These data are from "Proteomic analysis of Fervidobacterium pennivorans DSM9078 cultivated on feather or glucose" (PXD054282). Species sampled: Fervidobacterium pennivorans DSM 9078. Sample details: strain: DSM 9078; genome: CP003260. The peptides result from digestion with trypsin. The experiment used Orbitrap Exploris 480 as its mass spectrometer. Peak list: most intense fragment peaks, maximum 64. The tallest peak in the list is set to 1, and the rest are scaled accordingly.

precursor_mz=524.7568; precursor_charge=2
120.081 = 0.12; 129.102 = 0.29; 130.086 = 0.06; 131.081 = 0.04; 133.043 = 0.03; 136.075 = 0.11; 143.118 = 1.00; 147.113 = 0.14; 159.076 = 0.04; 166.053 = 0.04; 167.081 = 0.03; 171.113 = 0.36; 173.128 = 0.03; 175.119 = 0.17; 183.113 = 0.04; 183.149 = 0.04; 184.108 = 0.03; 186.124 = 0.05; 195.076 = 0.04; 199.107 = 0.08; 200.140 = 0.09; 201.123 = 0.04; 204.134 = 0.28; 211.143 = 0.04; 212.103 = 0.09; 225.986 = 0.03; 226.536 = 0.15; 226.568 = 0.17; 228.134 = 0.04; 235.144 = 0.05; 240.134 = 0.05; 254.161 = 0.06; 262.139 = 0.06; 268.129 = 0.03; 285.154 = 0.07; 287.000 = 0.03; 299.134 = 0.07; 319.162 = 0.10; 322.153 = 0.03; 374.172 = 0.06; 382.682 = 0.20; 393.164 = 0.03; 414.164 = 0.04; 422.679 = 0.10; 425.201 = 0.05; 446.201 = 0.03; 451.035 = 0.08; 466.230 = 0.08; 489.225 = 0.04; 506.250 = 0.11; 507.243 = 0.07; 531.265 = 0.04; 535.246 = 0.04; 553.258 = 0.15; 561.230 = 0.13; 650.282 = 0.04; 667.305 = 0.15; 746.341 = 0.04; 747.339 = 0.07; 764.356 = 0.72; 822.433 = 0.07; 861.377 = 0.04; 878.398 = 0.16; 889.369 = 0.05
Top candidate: GLNPNSFDGK
Confidence: high, 99%
Intensity explained: 70%
Backbone bonds with an ion: 8 of 9
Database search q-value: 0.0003
Interpreted peaks: 147.11 (y1); 204.13 (y2); 319.16 (y3); 466.23 (y4); 553.26 (y5); 667.31 (y6); 764.36 (y7); 382.68 (y7++); 878.40 (y8); 171.11 (b2); 285.15 (b3); 129.10 (y1-H2O); 130.09 (y1-NH3); 186.12 (y2-H2O); 535.25 (y5-H2O); 650.28 (y6-NH3); 746.34 (y7-H2O); 747.34 (y7-NH3); 374.17 (y7-NH3++); 861.38 (y8-NH3); 268.13 (b3-NH3); 143.12 (a2); 184.11 (int(NP-CO)); 200.14 (int(LN-CO)); 212.10 (int(NP)); 228.13 (int(LN)); 299.13 (int(PNS)); 446.20 (int(PNSF)); 561.23 (int(PNSFD)); 120.08 (imm. F)